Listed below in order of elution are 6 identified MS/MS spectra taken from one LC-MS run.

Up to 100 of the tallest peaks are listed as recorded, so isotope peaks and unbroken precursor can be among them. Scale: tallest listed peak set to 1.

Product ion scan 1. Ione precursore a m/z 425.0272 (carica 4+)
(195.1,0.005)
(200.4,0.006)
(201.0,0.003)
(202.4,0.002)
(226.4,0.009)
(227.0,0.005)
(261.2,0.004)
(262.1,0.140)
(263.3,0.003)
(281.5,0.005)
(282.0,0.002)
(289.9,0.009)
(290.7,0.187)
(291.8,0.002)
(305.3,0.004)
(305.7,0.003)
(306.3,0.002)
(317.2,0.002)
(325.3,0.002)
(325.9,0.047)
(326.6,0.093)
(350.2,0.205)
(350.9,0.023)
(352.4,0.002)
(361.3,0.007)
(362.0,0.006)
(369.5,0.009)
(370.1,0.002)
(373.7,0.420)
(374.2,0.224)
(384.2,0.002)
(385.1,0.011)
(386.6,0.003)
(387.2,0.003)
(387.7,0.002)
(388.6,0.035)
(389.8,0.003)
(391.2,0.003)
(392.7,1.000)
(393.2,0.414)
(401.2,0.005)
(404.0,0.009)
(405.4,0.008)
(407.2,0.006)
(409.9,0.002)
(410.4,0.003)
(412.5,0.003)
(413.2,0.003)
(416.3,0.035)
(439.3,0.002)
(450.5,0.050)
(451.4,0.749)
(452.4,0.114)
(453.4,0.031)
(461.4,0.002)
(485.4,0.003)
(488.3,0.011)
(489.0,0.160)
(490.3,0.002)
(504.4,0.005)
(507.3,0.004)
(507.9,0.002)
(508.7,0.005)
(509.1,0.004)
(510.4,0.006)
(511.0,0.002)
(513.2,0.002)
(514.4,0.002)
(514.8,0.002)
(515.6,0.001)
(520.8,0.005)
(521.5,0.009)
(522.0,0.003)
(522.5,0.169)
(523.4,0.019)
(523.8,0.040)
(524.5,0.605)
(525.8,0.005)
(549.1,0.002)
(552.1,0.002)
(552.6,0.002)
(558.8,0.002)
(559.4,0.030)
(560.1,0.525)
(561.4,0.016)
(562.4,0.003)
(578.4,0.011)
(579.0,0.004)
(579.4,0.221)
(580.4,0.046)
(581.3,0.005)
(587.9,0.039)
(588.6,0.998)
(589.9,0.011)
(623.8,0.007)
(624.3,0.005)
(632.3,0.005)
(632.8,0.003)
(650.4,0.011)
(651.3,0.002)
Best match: [+304.2071]-K[+304.2071]PAAAAGAK[+304.2071]
Match probability: 99%
Modifications: a TMTpro tag on the N-terminus, a TMTpro tag on K1 and a TMTpro tag on K9; Share of listed intensity explained: 57%; Backbone bonds with an ion: 5 of 8; Order not fixed by the main ion series: K1-A4
Annotated peaks: y2^2 at 262.1, y3^2 at 290.7, y4^2 at 325.9, y1 at 451.4, y1+i at 452.4, b4^2 at 489.0, y2 at 522.5, y2+i at 523.4, b5^2 at 524.5, b6^2 at 560.1, y3 at 579.4, y3+i at 580.4, b7^2 at 588.6

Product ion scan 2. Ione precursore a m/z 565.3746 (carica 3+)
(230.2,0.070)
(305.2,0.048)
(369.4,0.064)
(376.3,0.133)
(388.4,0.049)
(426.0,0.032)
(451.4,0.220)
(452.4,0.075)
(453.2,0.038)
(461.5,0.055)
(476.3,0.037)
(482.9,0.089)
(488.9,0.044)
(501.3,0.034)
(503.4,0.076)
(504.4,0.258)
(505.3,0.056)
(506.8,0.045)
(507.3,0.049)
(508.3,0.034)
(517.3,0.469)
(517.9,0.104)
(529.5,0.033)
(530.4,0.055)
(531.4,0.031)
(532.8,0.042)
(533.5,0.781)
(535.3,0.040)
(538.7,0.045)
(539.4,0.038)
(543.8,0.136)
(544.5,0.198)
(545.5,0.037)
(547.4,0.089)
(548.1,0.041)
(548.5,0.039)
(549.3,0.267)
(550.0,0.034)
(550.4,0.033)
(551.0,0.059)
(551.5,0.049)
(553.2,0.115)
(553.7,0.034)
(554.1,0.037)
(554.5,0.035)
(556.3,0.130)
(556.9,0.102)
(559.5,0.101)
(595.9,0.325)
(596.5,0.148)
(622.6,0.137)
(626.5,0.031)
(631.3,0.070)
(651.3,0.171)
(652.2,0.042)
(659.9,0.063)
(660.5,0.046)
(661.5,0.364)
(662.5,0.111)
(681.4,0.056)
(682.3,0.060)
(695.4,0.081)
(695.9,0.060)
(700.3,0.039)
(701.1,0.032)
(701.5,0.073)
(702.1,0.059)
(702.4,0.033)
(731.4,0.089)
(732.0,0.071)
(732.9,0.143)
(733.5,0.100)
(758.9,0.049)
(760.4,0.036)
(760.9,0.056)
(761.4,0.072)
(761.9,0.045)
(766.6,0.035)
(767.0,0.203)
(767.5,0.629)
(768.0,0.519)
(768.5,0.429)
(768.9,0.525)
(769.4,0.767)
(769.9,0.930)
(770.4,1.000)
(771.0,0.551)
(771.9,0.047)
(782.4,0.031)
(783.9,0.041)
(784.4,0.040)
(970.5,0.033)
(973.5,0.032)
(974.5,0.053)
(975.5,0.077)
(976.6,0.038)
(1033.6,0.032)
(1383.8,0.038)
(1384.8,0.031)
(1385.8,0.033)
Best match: [+304.2071]-AQPK[+304.2071]PLK[+304.2071]
Match probability: 90%
Modifications: a TMTpro tag on the N-terminus, a TMTpro tag on K4 and a TMTpro tag on K7; Share of listed intensity explained: 19%; Backbone bonds with an ion: 4 of 6; Order not fixed by the main ion series: P3-K4, P5-L6
Annotated peaks: b1 at 376.3, y1 at 451.4, y1+i at 452.4, a2 at 476.3, b2 at 504.4, b2+i at 505.3, b4^2 at 517.3, y4^2 or y2-17 at 547.4, b5-18^2 at 556.9, p-18^3 at 559.5, y5^2 at 595.9, b6^2 at 622.6, y3 at 661.5, y3+i at 662.5, b4 at 1033.6

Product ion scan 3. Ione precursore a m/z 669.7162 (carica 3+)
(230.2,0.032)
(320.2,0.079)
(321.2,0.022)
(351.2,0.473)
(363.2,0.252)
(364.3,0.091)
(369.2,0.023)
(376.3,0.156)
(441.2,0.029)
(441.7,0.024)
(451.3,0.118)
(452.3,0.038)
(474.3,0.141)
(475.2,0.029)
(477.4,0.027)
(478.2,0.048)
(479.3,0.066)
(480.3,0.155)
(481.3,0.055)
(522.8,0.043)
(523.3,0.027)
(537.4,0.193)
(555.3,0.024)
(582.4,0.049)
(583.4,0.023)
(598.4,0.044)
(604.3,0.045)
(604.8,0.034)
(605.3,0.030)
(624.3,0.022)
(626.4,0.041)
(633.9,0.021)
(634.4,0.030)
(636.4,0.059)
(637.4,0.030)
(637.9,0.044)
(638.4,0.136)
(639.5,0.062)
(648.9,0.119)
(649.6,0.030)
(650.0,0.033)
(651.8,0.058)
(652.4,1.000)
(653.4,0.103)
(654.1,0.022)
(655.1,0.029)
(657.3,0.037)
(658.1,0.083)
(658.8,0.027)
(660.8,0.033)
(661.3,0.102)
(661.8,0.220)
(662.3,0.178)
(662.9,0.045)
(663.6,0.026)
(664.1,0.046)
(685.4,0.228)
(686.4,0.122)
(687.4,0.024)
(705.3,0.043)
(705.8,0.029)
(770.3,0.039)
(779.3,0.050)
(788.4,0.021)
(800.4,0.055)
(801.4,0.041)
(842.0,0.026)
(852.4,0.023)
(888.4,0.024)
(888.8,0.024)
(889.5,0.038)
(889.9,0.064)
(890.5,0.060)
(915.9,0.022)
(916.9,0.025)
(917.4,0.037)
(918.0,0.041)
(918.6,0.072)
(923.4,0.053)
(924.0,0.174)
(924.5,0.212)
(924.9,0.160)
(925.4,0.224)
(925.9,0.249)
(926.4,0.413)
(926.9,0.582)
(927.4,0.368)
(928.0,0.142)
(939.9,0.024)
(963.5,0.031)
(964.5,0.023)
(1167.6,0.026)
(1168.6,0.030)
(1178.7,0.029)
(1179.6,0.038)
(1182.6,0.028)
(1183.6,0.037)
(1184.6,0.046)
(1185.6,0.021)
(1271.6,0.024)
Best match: [+304.2071]-K[+304.2071]GSYYDSFK[+304.2071]
Match probability: 99%
Modifications: a TMTpro tag on the N-terminus, a TMTpro tag on K1 and a TMTpro tag on K9; Share of listed intensity explained: 9%; Backbone bonds with an ion: 4 of 8; Order not fixed by the main ion series: K1-Y4, S7-F8
Annotated peaks: y1 at 451.3, y1+i at 452.3, b6^2 at 661.8, y3 at 685.4, y3+i at 686.4, y4 at 800.4, y5 at 963.5, y5+i at 964.5

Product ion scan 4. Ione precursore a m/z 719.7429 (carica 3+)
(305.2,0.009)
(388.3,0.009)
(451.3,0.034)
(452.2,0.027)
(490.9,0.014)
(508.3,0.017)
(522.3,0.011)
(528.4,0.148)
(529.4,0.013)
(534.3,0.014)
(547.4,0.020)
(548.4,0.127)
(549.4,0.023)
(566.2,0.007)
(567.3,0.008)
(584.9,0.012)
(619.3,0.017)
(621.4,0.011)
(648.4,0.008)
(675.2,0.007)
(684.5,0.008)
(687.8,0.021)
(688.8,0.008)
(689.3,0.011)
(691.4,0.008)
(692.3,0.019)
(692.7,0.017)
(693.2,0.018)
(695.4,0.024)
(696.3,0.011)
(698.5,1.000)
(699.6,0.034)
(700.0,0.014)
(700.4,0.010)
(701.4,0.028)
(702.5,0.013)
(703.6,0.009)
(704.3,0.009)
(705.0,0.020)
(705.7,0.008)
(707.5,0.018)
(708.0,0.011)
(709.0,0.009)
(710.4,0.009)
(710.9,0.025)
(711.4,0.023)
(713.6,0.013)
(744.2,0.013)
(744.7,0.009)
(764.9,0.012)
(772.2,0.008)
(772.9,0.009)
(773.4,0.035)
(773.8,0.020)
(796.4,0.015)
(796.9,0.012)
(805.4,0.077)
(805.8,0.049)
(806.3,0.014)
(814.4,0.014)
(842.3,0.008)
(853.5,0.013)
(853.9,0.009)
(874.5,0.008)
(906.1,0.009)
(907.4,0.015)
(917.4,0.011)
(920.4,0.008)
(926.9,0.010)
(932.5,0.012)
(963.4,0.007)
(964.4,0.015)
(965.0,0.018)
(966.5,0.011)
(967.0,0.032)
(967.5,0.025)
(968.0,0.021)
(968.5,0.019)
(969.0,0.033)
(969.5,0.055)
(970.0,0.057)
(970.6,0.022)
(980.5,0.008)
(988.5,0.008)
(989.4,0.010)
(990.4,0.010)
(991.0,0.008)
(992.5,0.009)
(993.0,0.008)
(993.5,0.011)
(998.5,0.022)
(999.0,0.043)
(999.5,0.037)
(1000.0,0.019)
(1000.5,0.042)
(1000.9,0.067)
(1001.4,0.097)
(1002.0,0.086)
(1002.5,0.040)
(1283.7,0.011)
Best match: [+304.2071]-FNEFM[+15.9949]TSK[+304.2071]PK[+304.2071]
Match probability: 90%
Modifications: a TMTpro tag on the N-terminus, oxidation on M5, a TMTpro tag on K8 and a TMTpro tag on K10; Share of listed intensity explained: 9%; Backbone bonds with an ion: 3 of 9; Order not fixed by the main ion series: F1-E3, F4-K8
Annotated peaks: y1 at 451.3, y2 at 548.4, b3 at 695.4, b3+i at 696.3, b8^2 at 805.4

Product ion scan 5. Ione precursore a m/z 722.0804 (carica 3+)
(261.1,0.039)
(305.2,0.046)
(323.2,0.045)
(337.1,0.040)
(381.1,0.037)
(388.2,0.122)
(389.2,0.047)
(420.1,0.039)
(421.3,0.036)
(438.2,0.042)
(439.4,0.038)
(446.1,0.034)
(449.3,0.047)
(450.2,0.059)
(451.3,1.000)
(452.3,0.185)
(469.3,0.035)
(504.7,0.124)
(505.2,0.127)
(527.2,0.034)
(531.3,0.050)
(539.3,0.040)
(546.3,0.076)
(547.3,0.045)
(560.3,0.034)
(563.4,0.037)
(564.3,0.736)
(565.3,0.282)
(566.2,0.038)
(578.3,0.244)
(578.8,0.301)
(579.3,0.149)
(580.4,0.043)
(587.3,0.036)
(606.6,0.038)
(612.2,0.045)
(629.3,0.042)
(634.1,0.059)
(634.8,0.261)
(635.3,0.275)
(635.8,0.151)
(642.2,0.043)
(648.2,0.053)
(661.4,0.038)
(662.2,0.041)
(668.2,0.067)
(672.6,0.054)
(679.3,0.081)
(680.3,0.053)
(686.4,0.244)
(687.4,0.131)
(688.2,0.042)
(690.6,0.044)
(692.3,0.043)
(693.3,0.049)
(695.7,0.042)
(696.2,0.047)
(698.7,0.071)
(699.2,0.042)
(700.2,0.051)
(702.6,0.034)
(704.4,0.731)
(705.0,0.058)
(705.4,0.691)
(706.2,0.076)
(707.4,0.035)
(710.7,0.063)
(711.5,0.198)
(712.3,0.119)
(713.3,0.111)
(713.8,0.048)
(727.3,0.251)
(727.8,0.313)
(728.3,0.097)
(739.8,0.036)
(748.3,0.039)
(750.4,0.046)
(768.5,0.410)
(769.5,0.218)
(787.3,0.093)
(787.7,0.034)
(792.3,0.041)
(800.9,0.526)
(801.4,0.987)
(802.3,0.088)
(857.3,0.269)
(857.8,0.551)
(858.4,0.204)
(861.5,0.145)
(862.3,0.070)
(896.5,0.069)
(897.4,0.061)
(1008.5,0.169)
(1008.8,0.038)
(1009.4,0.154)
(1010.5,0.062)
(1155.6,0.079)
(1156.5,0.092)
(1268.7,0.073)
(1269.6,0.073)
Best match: [+304.2071]-DVDNLFFLQGFLK[+304.2071]
Match probability: 99%
Modifications: a TMTpro tag on the N-terminus and a TMTpro tag on K13; Share of listed intensity explained: 43%; Backbone bonds with an ion: 10 of 12; Order not fixed by the main ion series: V2-N4
Annotated peaks: b1 at 420.1, y1 at 451.3, y1+i at 452.3, b6^2 at 504.7, y2 at 564.3, y2+i at 565.3, b7^2 at 578.3, b8^2 at 635.3, y3 at 711.5, y3+i at 712.3, b10^2 at 727.8, b4 at 748.3, y4-18 at 750.4, y4 at 768.5, y4+i at 769.5, b11^2 at 800.9, b12^2 at 857.8, b5 at 861.5, b5+i at 862.3, y5 at 896.5, b6 at 1008.5, b7 at 1155.6, b8 at 1268.7, b8+i at 1269.6

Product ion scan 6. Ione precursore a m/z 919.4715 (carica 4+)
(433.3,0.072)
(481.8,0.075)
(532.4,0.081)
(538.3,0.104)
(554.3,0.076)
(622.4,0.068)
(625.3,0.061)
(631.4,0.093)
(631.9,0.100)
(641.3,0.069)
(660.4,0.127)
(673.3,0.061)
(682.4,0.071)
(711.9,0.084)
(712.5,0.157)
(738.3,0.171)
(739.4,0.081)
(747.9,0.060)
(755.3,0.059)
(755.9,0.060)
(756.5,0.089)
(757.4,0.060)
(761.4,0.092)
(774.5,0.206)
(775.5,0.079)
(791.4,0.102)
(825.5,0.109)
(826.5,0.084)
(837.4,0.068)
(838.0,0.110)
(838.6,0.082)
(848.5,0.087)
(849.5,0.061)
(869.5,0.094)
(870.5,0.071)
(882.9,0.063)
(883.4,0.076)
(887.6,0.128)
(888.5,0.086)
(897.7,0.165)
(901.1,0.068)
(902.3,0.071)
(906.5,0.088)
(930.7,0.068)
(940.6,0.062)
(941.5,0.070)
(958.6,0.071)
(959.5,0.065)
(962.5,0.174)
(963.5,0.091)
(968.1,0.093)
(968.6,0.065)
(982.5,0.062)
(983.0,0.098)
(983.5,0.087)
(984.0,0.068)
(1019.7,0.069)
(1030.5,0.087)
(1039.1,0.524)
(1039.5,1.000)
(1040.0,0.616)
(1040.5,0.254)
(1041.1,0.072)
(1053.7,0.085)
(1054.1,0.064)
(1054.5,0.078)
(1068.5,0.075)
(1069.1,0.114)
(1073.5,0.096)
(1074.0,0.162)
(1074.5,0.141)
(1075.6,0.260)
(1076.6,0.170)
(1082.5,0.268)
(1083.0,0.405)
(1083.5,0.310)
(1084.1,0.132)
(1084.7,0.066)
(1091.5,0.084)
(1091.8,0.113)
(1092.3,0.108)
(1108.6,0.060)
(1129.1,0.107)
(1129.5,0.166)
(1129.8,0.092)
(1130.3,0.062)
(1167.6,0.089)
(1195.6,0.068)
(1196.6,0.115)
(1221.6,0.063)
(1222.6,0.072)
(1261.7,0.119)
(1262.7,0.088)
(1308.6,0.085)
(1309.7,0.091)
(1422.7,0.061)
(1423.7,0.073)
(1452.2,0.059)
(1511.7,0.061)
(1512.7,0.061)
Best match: [+304.2071]-QVQTSGGLWTEC[+57.0215]IAQLSPEQQAAIQELLNSA
Match probability: 90%
Modifications: a TMTpro tag on the N-terminus and carbamidomethylation on C12; Share of listed intensity explained: 31%; Backbone bonds with an ion: 15 of 30; Order not fixed by the main ion series: T10-Q15, P18-E19, Q20-A22, Q25-A31
Annotated peaks: b1 at 433.3, b2 at 532.4, b3 at 660.4, b4 at 761.4, y7 at 774.5, y7+i at 775.5, b5 at 848.5, b5+i at 849.5, y8-18 at 869.5, y8 at 887.6, y9-18 at 940.6, y9-17 at 941.5, y9 at 958.6, b7 at 962.5, b7+i at 963.5, b15^2 at 982.5, b16^2 at 1039.1, b17-18^2 at 1073.5, b8 at 1075.6, b8+i at 1076.6, b17^2 at 1083.0, y20-18^2 at 1083.5, b19^2 at 1195.6, b9 at 1261.7, b9+i at 1262.7, y14 at 1511.7, y14+i at 1512.7

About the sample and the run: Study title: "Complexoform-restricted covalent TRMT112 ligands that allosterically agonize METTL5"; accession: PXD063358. The analysed material came from Homo sapiens. Ramos cells treated with competitors (50 µM, 3 h) then alkyne probes (10 µM, 1 h); lysate click-conjugated to biotin-azide, streptavidin-enriched, on-bead trypsin digest, TMT labelled, fractionated; C18 nanoLC, Orbitrap MS3-based TMT quantification. The sample: strain: Ramos; material: cells; extract: streptavidin enrichment of probe-labelled proteins (protein-directed ABPP); method: TMT multiplex, MS3, Orbitrap; multiplexed conditions: DMSO or competitors FWG-1A, FWG-1B, FWG-2A, FWG-2B (50 µM, 3 h) followed by alkyne probes FWG-3A, FWG-3B, FWG-4A, FWG-4B (10 µM, 1 h); fraction: 10. Peptides were produced with trypsin as the protease. MS2 fragmentation method: CID. MS2 resolution: low (0.5 m/z tolerance).